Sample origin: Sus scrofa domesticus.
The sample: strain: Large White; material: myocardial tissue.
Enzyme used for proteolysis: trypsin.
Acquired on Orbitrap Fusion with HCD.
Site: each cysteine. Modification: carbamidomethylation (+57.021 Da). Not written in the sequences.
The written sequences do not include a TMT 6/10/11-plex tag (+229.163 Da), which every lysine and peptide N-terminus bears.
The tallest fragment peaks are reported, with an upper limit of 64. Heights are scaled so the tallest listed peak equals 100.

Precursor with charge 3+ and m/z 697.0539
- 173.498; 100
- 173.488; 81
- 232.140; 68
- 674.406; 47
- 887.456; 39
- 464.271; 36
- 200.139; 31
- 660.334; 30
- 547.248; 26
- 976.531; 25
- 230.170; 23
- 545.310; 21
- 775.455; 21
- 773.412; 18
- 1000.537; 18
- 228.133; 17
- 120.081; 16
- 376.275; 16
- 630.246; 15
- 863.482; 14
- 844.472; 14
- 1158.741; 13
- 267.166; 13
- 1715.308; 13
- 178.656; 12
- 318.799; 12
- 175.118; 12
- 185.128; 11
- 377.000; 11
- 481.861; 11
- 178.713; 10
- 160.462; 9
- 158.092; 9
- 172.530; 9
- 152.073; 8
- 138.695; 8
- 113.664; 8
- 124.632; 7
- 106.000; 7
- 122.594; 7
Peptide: FSPLTSNLINLLAEN(+0.98)GR, 99%
PTMs: deamidation on N15; Chemical formula: C90[13C]4H154N23[15N]O29; Calculated monoisotopic mass: 2088.1418 Da; Error: -0.9 ppm; Matched intensity: 53%; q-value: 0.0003; Precursor neutral mass: 2088.140 Da
Ions assigned:
- 173.498; 100 "unknown"
- 173.488; 81 "unknown"
- 232.140; 68 "y2"
- 674.406; 47 "b4"
- 887.456; 39 "y8"
- 464.271; 36 "b2"
- 200.139; 31 "internal NL-28"
- 660.334; 30 "y6"
- 547.248; 26 "y5"
- 976.531; 25 "b7"
- 230.170; 23 "whole tag"
- 545.310; 21 "unknown"
- 775.455; 21 "b5"
- 773.412; 18 "y7"
- 1000.537; 18 "y9"
- 228.133; 17 "internal NL"
- 120.081; 16 "imm F"
- 376.275; 16 "unknown"
- 630.246; 15 "unknown"
- 863.482; 14 "unknown"
- 844.472; 14 "b6-18"
- 1158.741; 13 "unknown"
- 267.166; 13 "unknown"
- 1715.308; 13 "unknown"
- 178.656; 12 "unknown"
- 318.799; 12 "unknown"
- 175.118; 12 "y1"
- 185.128; 11 "internal LA"
- 377.000; 11 "unknown"
- 481.861; 11 "unknown"
- 178.713; 10 "unknown"
- 160.462; 9 "unknown"
- 158.092; 9 "y1-17"
- 172.530; 9 "unknown"
- 152.073; 8 "unknown"
- 138.695; 8 "unknown"
- 113.664; 8 "unknown"
- 124.632; 7 "unknown"
- 106.000; 7 "unknown"
- 122.594; 7 "unknown"